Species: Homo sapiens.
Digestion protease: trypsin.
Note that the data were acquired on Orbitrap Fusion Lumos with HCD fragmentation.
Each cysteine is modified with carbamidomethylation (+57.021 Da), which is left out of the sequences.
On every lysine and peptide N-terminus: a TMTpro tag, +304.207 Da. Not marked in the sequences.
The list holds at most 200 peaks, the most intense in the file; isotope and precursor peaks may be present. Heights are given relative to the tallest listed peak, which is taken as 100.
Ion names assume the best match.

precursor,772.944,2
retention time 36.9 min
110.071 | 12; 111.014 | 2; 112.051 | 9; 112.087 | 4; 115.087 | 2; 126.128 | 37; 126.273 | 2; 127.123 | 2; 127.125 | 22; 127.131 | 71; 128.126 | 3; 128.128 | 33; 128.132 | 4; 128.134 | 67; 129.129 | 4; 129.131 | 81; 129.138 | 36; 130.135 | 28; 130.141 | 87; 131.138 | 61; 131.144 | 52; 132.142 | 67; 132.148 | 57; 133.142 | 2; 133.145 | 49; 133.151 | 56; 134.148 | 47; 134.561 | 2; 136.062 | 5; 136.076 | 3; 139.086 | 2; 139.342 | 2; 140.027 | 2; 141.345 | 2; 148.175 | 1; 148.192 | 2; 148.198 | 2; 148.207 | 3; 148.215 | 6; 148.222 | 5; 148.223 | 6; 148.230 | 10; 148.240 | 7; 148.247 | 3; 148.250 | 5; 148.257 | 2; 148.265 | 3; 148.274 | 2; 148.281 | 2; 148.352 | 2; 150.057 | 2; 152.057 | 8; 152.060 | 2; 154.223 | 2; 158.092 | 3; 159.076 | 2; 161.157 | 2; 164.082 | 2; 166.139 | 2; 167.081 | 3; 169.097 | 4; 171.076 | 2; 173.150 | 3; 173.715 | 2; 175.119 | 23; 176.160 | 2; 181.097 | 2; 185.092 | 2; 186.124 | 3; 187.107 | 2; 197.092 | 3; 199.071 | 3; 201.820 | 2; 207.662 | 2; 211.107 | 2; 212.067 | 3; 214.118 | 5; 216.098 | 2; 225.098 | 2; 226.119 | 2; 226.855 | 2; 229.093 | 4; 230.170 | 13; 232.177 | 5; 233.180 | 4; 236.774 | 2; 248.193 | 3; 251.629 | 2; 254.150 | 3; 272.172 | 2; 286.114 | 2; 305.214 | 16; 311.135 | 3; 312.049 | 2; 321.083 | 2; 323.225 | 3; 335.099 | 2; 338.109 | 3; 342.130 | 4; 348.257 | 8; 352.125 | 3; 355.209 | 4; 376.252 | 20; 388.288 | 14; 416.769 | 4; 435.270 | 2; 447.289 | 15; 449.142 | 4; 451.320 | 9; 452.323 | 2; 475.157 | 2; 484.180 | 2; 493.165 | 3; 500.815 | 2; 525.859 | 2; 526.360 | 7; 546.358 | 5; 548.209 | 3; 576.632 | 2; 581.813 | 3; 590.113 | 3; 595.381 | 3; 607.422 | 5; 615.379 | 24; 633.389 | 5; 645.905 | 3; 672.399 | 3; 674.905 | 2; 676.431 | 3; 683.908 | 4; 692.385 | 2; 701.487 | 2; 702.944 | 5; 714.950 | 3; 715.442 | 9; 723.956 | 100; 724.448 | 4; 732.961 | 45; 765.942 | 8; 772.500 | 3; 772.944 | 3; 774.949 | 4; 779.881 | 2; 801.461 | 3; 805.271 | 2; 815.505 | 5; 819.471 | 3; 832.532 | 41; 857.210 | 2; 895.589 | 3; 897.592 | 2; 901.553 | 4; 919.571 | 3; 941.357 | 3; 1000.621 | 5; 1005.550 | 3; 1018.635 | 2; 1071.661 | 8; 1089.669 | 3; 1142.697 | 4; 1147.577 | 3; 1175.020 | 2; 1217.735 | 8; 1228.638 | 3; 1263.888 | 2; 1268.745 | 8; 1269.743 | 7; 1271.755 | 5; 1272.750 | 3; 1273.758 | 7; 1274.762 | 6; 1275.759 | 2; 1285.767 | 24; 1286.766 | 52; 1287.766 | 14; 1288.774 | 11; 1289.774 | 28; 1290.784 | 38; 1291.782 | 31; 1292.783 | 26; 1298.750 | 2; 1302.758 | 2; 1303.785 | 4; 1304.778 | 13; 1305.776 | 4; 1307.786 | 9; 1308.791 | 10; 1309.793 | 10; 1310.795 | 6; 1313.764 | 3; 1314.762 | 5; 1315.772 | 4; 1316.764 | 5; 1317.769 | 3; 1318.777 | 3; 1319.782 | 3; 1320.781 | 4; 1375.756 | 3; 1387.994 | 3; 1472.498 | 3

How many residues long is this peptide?
A total of 8 residues.

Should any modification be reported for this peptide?
Yes. On the peptide: phosphorylation on S4.

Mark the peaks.
175.119 = y(1) | 607.422 = y(2) | 832.532 = y(4) | 416.769 = y(4) 2+ | 376.252 = b(1) | 447.289 = b(2) | 546.358 = b(3) | 158.092 = y(1)-NH3 | 815.505 = y(4)-NH3 | 901.553 = y(5)-H3PO4 | 1000.621 = y(6)-H3PO4 | 500.815 = y(6)-H3PO4 2+ | 1071.661 = y(7)-H3PO4 | 615.379 = b(4)-H3PO4 | 348.257 = a(1) | 723.956 = p-H3PO4 2+ | 772.944 = p 2+ | 338.109 = internal-AVS(+79.97) | 112.087 = immonium R-NH3 | 305.214 = intact tag | 126.128 = tag reporter | 127.123 = tag reporter | 127.125 = tag reporter | 127.131 = tag reporter | 128.126 = tag reporter | 128.128 = tag reporter | 128.132 = tag reporter | 128.134 = tag reporter | 129.129 = tag reporter | 129.131 = tag reporter | 129.138 = tag reporter | 130.135 = tag reporter | 130.141 = tag reporter | 131.138 = tag reporter | 131.144 = tag reporter | 132.142 = tag reporter | 132.148 = tag reporter | 133.142 = tag reporter | 133.145 = tag reporter | 133.151 = tag reporter | 134.148 = tag reporter

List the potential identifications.
AAVS(+79.97)PQKR (0.99)

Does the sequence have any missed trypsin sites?
1, after K7.

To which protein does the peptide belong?
Breast cancer metastasis-suppressor 1 (BRMS1, Q9HCU9), residues 234 to 241.

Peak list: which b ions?
b1, b2 and b3.

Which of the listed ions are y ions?
y1, y2 and y4.